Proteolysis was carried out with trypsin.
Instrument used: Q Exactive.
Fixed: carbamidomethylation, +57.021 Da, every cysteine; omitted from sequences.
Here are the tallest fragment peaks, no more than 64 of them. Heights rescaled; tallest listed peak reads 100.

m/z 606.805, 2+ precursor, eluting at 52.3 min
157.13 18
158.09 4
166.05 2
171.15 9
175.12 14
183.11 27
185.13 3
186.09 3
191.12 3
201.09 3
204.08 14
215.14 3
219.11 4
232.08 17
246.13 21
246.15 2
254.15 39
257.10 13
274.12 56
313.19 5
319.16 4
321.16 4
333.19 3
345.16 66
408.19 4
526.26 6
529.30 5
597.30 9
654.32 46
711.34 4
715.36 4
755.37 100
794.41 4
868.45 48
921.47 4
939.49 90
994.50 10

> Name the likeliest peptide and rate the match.
- LCAITGATSYR: 99%

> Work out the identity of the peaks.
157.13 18 int(AI-CO)
158.09 4 y_1-NH3
166.05 2 unassigned
171.15 9 unassigned
175.12 14 y_1
183.11 27 unassigned
185.13 3 int(AI)
186.09 3 unassigned
191.12 3 unassigned
201.09 3 unassigned
204.08 14 int(CA-CO)
215.14 3 int(IT)
219.11 4 unassigned
232.08 17 int(CA)
246.13 21 a_2
246.15 2 unassigned
254.15 39 unassigned
257.10 13 unassigned
274.12 56 b_2
313.19 5 unassigned
319.16 4 unassigned
321.16 4 y_2-NH3
333.19 3 unassigned
345.16 66 b_3
408.19 4 y_3-NH3
526.26 6 y_4
529.30 5 unassigned
597.30 9 y_5
654.32 46 y_6
711.34 4 unassigned
715.36 4 unassigned
755.37 100 y_7
794.41 4 unassigned
868.45 48 y_8
921.47 4 y_9-H2O
939.49 90 y_9
994.50 10 unassigned

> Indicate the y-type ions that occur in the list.
y1, y4, y5, y6, y7, y8 and y9.

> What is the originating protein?
Amino acid transporter transmembrane domain-containing protein (THAPSDRAFT_23142, B8C604, Thalassiosira pseudonana), residues 129 to 139.

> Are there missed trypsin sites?
Missed sites: 0.

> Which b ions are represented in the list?
b2 and b3.